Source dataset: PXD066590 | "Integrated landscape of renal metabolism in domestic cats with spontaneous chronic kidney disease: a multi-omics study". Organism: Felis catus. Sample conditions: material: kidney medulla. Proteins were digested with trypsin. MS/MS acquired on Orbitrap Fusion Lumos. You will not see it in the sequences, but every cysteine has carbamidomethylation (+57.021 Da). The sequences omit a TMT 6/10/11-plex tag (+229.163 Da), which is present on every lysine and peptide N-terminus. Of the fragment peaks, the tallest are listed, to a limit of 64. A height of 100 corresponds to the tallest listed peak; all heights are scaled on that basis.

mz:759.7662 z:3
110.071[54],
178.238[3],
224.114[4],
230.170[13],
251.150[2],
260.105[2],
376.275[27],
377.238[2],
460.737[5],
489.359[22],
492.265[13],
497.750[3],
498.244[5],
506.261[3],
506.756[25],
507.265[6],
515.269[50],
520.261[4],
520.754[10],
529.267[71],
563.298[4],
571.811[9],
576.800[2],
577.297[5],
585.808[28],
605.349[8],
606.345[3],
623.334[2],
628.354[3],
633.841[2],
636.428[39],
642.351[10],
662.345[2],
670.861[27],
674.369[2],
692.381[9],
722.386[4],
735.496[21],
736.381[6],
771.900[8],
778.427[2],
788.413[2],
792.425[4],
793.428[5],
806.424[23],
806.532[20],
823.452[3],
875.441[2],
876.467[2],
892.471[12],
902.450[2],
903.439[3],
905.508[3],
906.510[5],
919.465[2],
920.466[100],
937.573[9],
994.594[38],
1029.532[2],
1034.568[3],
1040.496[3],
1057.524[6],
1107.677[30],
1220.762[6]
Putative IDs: {"FDLSNNHLLGMAVFLK": "high"}
Mods: only the fixed ones; Elemental formula: C100[13C]8H171N23[15N]2O26S; Precursor mass error: +0.5 ppm; Explained intensity: 80%; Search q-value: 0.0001; Protein match: Fatty acid synthase (FASN, A0ABI7YDG3); Residues: 1927-1942; Species: Felis catus; Neutral mass: 2276.277 Da; Residues whose order the peaks leave open: none
Annotated peaks: 110.071 (Imm-H); 230.170 (cleaved tag); 251.150 (internal-HL); 260.105 (internal-GMA); 376.275 (y1); 377.238 (b1); 489.359 (y2); 492.265 (b2); 520.261 (b7-H2O++); 520.754 (b7-NH3++); 529.267 (b7++); 576.800 (b8-H2O++); 577.297 (b8-NH3++); 585.808 (b8++); 605.349 (b3); 633.841 (b9-NH3++); 636.428 (y3); 642.351 (b9++); 662.345 (b10-NH3++); 670.861 (b10++); 674.369 (b4-H2O); 692.381 (b4); 735.496 (y4); 736.381 (b11++); 771.900 (b12++); 778.427 (a5); 788.413 (b5-H2O); 806.424 (b5); 806.532 (y5); 892.471 (a6); 902.450 (b6-H2O); 903.439 (b6-NH3); 920.466 (b6); 937.573 (y6); 994.594 (y7); 1029.532 (a7); 1040.496 (b7-NH3); 1057.524 (b7); 1107.677 (y8); 1220.762 (y9)